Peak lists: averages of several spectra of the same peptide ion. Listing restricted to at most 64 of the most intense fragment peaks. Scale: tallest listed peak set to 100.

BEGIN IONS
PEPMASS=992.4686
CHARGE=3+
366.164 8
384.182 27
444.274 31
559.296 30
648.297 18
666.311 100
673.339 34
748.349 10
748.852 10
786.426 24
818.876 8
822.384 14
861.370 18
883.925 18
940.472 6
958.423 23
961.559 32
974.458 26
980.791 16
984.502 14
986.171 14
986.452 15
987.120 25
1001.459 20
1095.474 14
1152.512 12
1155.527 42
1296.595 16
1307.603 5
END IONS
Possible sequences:
  AGPSAPGGAPPNPFDFSTM(ox)M(ox)NLLNDPSIK (probable)
Mods: oxidation on M19 and oxidation on M20 | Calculated mass: 2974.3841 Da | Matched intensity: 65%
Identified fragments: 444.274 y_4; 559.296 y_5; 673.339 y_6; 786.426 y_7; 1307.603 y_11; 748.349 y_13^2; 1001.459 y_17^2; 1155.527 y_20^2; 1296.595 y_24^2; 384.182 b_5; 666.311 b_9; 974.458 b_12; 648.297 b_9-H2O; 986.452 prec-H2O^3; 748.852 y_13^2 13C

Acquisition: The origin of the sample is Zea mays. The spectra were recorded with CID fragmentation.